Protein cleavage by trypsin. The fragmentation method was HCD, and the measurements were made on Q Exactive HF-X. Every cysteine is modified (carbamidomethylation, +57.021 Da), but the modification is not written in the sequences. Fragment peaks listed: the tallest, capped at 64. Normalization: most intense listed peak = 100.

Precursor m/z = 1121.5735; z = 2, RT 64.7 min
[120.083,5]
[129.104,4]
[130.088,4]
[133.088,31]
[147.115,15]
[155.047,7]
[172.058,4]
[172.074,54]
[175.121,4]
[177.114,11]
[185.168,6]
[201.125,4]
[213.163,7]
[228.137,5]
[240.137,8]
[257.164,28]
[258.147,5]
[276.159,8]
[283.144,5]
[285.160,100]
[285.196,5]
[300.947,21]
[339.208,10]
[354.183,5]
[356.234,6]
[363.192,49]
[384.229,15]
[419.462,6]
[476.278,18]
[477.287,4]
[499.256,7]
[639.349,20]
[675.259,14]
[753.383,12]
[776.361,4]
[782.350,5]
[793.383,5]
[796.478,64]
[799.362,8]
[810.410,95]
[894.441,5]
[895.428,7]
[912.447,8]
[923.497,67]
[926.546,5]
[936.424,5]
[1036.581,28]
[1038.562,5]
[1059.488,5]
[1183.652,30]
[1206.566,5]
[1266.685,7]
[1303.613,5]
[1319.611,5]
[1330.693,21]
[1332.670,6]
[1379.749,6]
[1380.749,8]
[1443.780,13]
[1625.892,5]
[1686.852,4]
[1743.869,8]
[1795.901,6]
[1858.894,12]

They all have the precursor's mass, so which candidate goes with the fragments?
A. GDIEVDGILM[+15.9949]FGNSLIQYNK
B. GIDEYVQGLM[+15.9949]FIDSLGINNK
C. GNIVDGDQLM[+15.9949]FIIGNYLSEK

C, GNIVDGDQLM[+15.9949]FIIGNYLSEK. Matches (b and y ions) = 3 for A, 1 for B and 22 for C.

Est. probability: 0.99
Identified fragments: [(285.160, "b3"), (810.410, "y7"), (923.497, "y8"), (172.074, "b2"), (363.192, "y3"), (1183.652, "y10"), (257.164, "a3"), (1036.581, "y9"), (1330.693, "y11"), (639.349, "y5"), (476.278, "y4"), (147.115, "y1"), (384.229, "b4"), (1443.780, "y12"), (753.383, "y6"), (1858.894, "y16"), (1743.869, "y15"), (276.159, "y2"), (799.362, "b8"), (912.447, "b9"), (1266.685, "y11-CH4SO"), (895.428, "b9-NH3"), (213.163, "internal-IV"), (499.256, "b5"), (155.047, "b2-NH3"), (356.234, "a4"), (185.168, "internal-IV-CO"), (782.350, "b8-NH3"), (258.147, "y2-H2O"), (1059.488, "b10"), (120.083, "F immonium"), (228.137, "internal-NI"), (1206.566, "b11"), (894.441, "b9-H2O"), (793.383, "y7-NH3"), (201.125, "internal-LS"), (129.104, "y1-H2O"), (1686.852, "y14"), (130.088, "y1-NH3")]